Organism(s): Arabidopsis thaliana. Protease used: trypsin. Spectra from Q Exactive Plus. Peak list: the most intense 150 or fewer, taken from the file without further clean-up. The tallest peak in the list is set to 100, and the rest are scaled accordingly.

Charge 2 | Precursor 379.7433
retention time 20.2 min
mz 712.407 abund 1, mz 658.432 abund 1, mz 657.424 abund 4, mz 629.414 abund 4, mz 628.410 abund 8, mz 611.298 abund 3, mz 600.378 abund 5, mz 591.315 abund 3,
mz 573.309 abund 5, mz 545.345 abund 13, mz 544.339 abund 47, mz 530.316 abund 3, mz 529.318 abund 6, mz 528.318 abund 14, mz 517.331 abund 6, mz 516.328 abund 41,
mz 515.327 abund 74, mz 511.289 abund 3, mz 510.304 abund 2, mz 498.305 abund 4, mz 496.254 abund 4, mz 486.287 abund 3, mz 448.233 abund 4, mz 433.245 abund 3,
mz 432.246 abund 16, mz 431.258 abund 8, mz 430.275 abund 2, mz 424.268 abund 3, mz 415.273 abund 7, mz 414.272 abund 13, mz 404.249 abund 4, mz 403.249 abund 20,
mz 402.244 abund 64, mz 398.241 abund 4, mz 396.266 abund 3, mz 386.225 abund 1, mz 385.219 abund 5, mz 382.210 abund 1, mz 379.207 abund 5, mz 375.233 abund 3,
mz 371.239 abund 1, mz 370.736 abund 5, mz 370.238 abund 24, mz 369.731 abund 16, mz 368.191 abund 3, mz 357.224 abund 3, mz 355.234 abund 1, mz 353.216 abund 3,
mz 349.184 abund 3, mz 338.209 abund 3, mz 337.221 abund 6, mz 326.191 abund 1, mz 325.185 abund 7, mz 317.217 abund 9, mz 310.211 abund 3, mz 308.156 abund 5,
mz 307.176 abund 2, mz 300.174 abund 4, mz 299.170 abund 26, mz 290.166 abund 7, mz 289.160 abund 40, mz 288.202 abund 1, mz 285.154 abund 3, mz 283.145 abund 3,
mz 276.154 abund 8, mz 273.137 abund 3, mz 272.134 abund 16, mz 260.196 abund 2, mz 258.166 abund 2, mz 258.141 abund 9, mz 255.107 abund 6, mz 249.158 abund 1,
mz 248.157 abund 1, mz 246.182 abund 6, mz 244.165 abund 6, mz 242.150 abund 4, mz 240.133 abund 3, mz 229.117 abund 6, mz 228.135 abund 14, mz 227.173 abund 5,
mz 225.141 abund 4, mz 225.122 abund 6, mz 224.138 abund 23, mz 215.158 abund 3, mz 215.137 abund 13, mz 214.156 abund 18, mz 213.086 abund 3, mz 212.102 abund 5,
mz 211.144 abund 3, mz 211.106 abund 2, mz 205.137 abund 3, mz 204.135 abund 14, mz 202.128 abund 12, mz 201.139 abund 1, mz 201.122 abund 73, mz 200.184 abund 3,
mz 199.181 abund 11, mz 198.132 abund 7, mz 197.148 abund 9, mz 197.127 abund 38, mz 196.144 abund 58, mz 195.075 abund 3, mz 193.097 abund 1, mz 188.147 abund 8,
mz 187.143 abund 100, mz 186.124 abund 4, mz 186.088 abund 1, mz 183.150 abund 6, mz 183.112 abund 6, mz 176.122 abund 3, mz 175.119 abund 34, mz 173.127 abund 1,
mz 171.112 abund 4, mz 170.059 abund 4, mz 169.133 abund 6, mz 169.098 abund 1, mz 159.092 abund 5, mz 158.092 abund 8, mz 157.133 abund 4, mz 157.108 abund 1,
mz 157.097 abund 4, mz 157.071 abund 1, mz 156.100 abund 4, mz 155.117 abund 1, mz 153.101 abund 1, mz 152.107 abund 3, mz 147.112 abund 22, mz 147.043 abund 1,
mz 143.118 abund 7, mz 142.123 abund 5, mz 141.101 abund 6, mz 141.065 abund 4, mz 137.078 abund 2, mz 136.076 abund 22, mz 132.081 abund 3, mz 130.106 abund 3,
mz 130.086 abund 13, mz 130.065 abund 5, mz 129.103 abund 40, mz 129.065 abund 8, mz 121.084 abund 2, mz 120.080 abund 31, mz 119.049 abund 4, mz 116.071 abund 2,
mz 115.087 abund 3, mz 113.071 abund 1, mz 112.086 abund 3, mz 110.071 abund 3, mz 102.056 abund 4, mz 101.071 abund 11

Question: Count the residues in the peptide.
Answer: Peptide length = 7 residues.

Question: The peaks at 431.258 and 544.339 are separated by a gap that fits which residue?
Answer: The distance between the peaks is 113.081, which fits the residue mass of leucine or isoleucine (L/I), 113.084.

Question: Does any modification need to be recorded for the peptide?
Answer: Nope.

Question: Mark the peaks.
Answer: y_1-H2O 129.103 | y_1-NH3 130.086 | y_1-H2O iso1 130.106 | y_1 147.112 | a_2 187.143 | a_2 iso1 188.147 | b_2-H2O 197.127 | b_2-H2O iso1 198.132 | b_2 215.137 | y_2 246.182 | int NAV 285.154 | int INA 299.170 | int INA iso1 300.174 | b_3-H2O 310.211 | y_3 317.217 | y_4 431.258 | y_5 544.339 | y_5 iso1 545.345 | y_6 657.424 | y_6 iso1 658.432

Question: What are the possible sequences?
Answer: {"TIINAVK": "very likely", "TILNAVK": "long shot", "TLLNAVK": "long shot"}
I/L variants: identical fragment masses.

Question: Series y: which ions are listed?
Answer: y1, y2, y3, y4, y5 and y6.